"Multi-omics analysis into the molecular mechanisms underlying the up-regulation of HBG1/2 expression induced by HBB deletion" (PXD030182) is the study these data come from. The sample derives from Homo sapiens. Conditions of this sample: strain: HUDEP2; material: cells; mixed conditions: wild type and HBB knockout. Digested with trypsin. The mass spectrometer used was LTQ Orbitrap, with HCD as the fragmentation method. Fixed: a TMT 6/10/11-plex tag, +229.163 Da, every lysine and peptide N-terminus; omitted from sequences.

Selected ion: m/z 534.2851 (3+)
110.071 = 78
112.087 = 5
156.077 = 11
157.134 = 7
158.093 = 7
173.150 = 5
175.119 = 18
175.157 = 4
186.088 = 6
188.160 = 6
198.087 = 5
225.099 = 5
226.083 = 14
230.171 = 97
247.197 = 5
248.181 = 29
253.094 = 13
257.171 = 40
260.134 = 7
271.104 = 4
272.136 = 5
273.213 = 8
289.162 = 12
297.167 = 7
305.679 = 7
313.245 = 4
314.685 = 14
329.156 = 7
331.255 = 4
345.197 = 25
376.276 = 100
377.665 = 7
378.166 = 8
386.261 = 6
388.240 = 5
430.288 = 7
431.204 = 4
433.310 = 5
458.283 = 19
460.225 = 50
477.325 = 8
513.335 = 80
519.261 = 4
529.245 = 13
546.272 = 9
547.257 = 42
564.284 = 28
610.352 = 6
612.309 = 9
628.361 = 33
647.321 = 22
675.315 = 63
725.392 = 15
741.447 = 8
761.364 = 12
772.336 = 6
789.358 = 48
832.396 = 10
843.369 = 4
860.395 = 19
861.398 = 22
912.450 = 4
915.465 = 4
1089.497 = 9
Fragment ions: 376.276 is y1, 513.335 is y2, 257.171 is y2²⁺, 628.361 is y3, 314.685 is y3²⁺, 741.447 is y4, 345.197 is b1, 460.225 is b2, 547.257 is b3, 675.315 is b4, 789.358 is b5, 860.395 is b6, 610.352 is y3-H2O, 305.679 is y3-H2O²⁺, 529.245 is b3-H2O, 772.336 is b5-NH3, 843.369 is b6-NH3, 519.261 is a3, 647.321 is a4, 761.364 is a5, 832.396 is a6, 158.093 is int NA-CO, 186.088 is int NA, 225.099 is int DH-CO, 253.094 is int DH, 110.071 is immonium H, 230.171 is whole tag
Candidate: DDSQNAIDHK
Match confidence: 99%
Formula: C61[13C]8H111N17[15N]2O24; Monoisotopic mass: 1599.8258 Da; Backbone bonds with an ion: 9 of 9; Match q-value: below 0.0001; Species: Homo sapiens